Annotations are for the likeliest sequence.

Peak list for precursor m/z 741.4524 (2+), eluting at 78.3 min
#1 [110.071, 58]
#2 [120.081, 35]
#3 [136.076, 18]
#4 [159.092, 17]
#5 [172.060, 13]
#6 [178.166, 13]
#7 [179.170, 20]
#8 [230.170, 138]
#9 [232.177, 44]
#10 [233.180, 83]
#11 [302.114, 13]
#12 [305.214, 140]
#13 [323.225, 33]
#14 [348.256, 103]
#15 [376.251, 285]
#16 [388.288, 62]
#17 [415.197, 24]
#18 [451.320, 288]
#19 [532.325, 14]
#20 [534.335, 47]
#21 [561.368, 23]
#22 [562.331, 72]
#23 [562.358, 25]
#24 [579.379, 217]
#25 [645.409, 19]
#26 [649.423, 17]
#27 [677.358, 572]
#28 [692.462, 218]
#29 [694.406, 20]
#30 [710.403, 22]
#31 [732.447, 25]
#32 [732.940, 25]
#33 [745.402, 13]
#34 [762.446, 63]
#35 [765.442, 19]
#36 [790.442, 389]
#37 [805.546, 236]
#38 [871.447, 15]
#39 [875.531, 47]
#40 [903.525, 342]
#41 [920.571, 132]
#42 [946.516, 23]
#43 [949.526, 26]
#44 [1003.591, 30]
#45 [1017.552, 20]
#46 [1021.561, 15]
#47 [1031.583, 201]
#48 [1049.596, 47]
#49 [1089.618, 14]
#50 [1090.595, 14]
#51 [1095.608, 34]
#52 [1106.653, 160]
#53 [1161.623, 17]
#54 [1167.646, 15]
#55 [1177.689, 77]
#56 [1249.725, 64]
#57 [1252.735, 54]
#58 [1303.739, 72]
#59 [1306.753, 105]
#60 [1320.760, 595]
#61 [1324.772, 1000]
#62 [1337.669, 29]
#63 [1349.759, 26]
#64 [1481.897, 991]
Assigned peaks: [(159.092, "W immonium"), (302.114, "int(WD)"), (305.214, "intact tag"), (348.256, "a1+"), (376.251, "b1+"), (415.197, "int(WDL)"), (451.320, "y1+"), (534.335, "a2+"), (561.368, "y2-H2O+"), (562.331, "b2+"), (562.358, "y2-NH3+"), (579.379, "y2+"), (677.358, "b3+"), (692.462, "y3+"), (732.447, "precursor-H2O++"), (732.940, "precursor-NH3++"), (762.446, "a4+"), (790.442, "b4+"), (805.546, "y4+"), (875.531, "a5+"), (903.525, "b5+"), (920.571, "y5+"), (1003.591, "a6+"), (1031.583, "b6+"), (1089.618, "y6-NH3+"), (1106.653, "y6+"), (1481.897, "precursor+")]
Assignment: [TMTpro]-AWDLLQK[TMTpro]
How sure: 99%
Modified residues: a TMTpro tag on the N-terminus and a TMTpro tag on K7
Chemical formula: C57[13C]14H114N12[15N]4O17
Calculated monoisotopic mass: 1480.8899 Da
Intensity explained: 62%
Bonds covered: 6 of 6
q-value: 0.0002

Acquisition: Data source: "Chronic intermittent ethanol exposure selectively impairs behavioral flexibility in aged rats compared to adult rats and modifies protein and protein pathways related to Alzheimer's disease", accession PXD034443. Taxon: Rattus norvegicus. Conditions of this sample: material: hippocampus; time: aged (70 weeks old at start); tmt mix: ethanol gavage and water gavage rats; fraction: 16. The peptides result from digestion with trypsin. The measurements were made on Q Exactive HF.